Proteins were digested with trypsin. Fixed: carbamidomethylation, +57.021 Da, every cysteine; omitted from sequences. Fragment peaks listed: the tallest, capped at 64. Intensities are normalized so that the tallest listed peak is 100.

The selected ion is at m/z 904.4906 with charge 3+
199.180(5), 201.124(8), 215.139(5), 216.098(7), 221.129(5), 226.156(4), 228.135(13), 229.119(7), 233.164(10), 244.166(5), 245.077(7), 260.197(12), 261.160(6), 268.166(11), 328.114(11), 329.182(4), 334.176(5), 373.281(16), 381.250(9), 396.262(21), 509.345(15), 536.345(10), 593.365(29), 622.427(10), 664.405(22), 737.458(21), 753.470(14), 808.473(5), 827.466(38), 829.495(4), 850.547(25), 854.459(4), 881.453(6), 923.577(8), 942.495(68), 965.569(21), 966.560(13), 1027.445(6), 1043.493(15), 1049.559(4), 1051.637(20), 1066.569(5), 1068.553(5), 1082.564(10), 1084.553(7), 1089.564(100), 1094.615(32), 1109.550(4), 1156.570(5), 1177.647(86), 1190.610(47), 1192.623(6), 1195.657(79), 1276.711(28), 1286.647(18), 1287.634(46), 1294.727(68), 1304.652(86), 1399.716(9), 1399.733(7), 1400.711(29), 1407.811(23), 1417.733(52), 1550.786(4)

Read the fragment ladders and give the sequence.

The neutral mass calculated from the precursor m/z 904.4906 and charge 3+ is 2710.450 Da.

y fragments, read from the C-terminus, starting with one water and one proton (19.018):
y2 260.197: +241.179 = a gap that fits K + L/I (order open)
y3 373.281: +113.084 = L/I
y4 536.345: +163.064 = Y
y5 593.365: +57.020 = G
y6 664.405: +71.040 = A
y7 827.466: +163.061 = Y
y8 942.495: +115.029 = D
y9 1089.564: +147.069 = F
y10 1190.610: +101.046 = T
y11 1304.652: +114.042 = N
y12 1417.733: +113.081 = L/I
From the last y ion to the whole peptide (MH+): 1293.72 = a gap, not read here

b series, N-terminal residue first, counted from a proton (1.007):
b2 226.156: +225.149 = a gap that fits K + P (order open)
b4 396.262: +170.106 = a gap that fits A + V, or G + L/I (order open)
b5 509.345: +113.083 = L/I
b6 622.427: +113.082 = L/I
b7 737.458: +115.031 = D
b8 850.547: +113.089 = L/I
b9 965.569: +115.022 = D
b10 1094.615: +129.046 = E
b11 1195.657: +101.042 = T
b12 1294.727: +99.070 = V
b13 1407.811: +113.084 = L/I

From these steps alone: [gap 225.149][gap 170.106]LLDLDETVLNTFDYAGYL[gap 241.179]. L = Leu or Ile.

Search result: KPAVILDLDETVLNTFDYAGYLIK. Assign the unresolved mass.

KP accounts for the 225.149 gap (calc. 225.148).
AV accounts for the 170.106 gap (calc. 170.106).
IK accounts for the 241.179 gap (calc. 241.179).
Peptide mass: 2710.447 Da (calculated).

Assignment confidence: firm, 99%
Peak annotations:
201.124  internal TV
216.098  internal NT
226.156  b_2+
228.135  internal LN
229.119  internal LD
245.077  internal DE
260.197  y_2+
268.166  internal PAV
329.182  internal LNT
334.176  internal GYL
373.281  y_3+
381.250  internal PAVI
396.262  b_4+
509.345  b_5+
536.345  y_4+
593.365  y_5+
622.427  b_6+
664.405  y_6+
737.458  b_7+
827.466  y_7+
850.547  b_8+
942.495  y_8+
965.569  b_9+
1089.564  y_9+
1094.615  b_10+
1177.647  b_11-H2O+
1190.610  y_10+
1195.657  b_11+
1276.711  b_12-H2O+
1286.647  y_11-H2O+
1287.634  y_11-NH3+
1294.727  b_12+
1304.652  y_11+
1399.733  y_12-H2O+
1400.711  y_12-NH3+
1407.811  b_13+
1417.733  y_12+